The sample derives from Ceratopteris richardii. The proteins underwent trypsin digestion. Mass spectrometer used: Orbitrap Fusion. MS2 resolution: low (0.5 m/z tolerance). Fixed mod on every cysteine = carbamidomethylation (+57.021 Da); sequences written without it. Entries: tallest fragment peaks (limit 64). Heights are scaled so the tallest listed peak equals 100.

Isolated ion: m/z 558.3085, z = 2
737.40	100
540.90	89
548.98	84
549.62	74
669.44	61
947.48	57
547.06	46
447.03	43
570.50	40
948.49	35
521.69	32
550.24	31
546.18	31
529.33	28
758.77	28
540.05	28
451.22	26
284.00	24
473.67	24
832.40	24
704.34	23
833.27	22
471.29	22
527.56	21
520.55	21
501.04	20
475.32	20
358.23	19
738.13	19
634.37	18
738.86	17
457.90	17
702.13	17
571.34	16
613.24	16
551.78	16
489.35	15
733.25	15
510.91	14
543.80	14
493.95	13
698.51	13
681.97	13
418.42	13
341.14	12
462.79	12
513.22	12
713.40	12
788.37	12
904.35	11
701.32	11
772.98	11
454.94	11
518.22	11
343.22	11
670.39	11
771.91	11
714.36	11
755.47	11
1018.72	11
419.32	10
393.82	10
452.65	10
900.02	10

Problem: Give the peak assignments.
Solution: b3 284.00, y3-NH3 341.14, y3 358.23, b4 447.03, y4 471.29, b5 546.18, prec-H2O^2+ 548.98, prec-NH3^2+ 550.24, y5 570.50, y5 isotope 571.34, y6 669.44, y6 isotope 670.39, y7 832.40, y8 947.48, y8 isotope 948.49

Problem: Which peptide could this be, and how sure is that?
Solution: PADYVVINPK, 0.99

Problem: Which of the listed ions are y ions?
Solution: y3, y4, y5, y6, y7 and y8.

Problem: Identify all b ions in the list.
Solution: b3, b4 and b5.